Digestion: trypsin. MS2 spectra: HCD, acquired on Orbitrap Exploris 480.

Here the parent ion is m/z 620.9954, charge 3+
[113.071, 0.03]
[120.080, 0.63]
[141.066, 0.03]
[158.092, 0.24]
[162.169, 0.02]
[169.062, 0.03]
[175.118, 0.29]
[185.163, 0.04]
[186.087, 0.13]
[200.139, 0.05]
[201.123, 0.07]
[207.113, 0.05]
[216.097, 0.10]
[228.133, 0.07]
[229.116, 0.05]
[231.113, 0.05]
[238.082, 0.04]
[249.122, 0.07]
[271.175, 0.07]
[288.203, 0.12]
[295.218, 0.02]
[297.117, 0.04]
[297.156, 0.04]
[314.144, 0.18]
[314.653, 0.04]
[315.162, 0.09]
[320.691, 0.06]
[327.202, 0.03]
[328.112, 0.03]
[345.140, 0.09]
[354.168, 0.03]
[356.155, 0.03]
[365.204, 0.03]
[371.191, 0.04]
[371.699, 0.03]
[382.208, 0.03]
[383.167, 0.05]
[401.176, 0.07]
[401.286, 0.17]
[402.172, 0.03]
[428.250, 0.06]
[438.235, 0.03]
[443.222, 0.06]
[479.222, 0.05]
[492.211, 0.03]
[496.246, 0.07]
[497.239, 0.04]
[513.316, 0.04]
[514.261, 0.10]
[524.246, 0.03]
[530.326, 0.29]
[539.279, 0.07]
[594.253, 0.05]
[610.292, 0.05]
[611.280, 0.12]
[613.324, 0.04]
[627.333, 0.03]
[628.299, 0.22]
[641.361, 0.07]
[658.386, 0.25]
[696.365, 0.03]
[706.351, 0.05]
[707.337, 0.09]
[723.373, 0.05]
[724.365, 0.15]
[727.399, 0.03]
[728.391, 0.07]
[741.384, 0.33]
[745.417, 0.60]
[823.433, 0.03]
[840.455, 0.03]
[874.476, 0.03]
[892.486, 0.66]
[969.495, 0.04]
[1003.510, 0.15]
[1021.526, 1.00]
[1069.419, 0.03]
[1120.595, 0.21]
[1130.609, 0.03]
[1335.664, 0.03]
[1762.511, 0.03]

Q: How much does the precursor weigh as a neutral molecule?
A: 1859.964 Da. Working: subtract the proton mass 1.00728 from the m/z, then multiply by 3.

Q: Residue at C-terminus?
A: The residue is arginine (R).

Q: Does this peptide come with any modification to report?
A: No, none to report.

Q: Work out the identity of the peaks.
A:
- 175.118: y1 +R
- 288.203: y2 +I
- 401.286: y3 +I
- 530.326: y4 +E
- 658.386: y5 +Q
- 745.417: y6 +S
- 892.486: y7 +F
- 1021.526: y8 +E
- 1120.595: y9 +V
- 186.087: b2 +NA
- 314.144: b3 +Q
- 401.176: b4 +S
- 514.261: b5 +L
- 628.299: b6 +N
- 741.384: b7 +L
- 840.455: b8 +V
- 969.495: b9 +E
- 271.175: y2-NH3
- 641.361: y5-NH3
- 320.691: y5-H2O(2+)
- 727.399: y6-H2O
- 728.391: y6-NH3
- 874.476: y7-H2O
- 438.235: y7-NH3(2+)
- 1003.510: y8-H2O
- 169.062: b2-NH3
- 297.117: b3-NH3
- 383.167: b4-H2O
- 496.246: b5-H2O
- 610.292: b6-H2O
- 611.280: b6-NH3
- 723.373: b7-H2O
- 724.365: b7-NH3
- 823.433: b8-NH3
- 158.092: a2
- 200.139: int LN-CO
- 201.123: int SL
- 216.097: int QS
- 228.133: int LN
- 229.116: int VE
- 327.202: int NLV
- 345.140: int SQE
- 371.191: int QEI
- 428.250: int SLNL
- 443.222: int QSLN
- 120.080: immonium F

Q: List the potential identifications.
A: NAQSLNLVEFSQEIIR, 0.99